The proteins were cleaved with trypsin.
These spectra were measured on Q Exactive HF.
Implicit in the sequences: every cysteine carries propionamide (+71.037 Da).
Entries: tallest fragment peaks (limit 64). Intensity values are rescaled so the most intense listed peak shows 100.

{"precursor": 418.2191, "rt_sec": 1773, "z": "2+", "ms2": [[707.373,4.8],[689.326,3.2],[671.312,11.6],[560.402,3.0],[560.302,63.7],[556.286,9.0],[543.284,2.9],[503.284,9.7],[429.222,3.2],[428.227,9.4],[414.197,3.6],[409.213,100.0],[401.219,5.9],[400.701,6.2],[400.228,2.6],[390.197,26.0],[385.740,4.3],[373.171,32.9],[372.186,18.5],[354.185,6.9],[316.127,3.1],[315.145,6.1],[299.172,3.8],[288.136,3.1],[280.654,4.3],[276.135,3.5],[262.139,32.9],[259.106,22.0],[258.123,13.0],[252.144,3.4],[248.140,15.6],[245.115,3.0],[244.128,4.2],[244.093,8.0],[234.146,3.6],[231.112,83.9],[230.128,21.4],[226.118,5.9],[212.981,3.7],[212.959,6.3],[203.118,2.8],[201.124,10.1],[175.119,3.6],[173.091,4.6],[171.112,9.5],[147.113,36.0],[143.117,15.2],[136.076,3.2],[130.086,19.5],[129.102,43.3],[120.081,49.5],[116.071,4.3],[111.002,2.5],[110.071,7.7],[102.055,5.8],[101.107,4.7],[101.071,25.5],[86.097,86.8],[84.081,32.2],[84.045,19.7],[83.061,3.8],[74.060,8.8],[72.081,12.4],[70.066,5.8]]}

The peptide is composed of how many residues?
A total of 7 residues.

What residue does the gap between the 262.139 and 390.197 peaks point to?
Taking the difference yields 128.058, in agreement with glutamine (Q), residue mass 128.059.

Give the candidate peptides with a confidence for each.
QFGLQDK (confidence 0.99)

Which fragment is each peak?
147.113 y1; 262.139 y2; 390.197 y3; 503.284 y4; 252.144 y4++; 560.302 y5; 280.654 y5++; 707.373 y6; 354.185 y6++; 276.135 b2; 689.326 b6; 129.102 y1-H2O; 130.086 y1-NH3; 244.128 y2-H2O; 245.115 y2-NH3; 372.186 y3-H2O; 373.171 y3-NH3; 258.123 b2-H2O; 259.106 b2-NH3; 315.145 b3-H2O; 316.127 b3-NH3; 428.227 b4-H2O; 556.286 b5-H2O; 671.312 b6-H2O; 101.071 a1; 248.140 a2; 409.213 p-H2O++; 143.117 int GL-CO; 171.112 int GL; 244.093 int QD; 299.172 int GLQ; 414.197 int GLQD; 84.045 imm(Q-NH3); 84.081 imm(K-NH3); 86.097 imm(L/I); 101.107 imm(K); 120.081 imm(F)

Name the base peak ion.
m/z 409.213 is due to p-H2O++, that is, the whole peptide after loss of water.

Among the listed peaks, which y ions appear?
y1, y2, y3, y4, y5 and y6.

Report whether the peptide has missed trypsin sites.
No, none.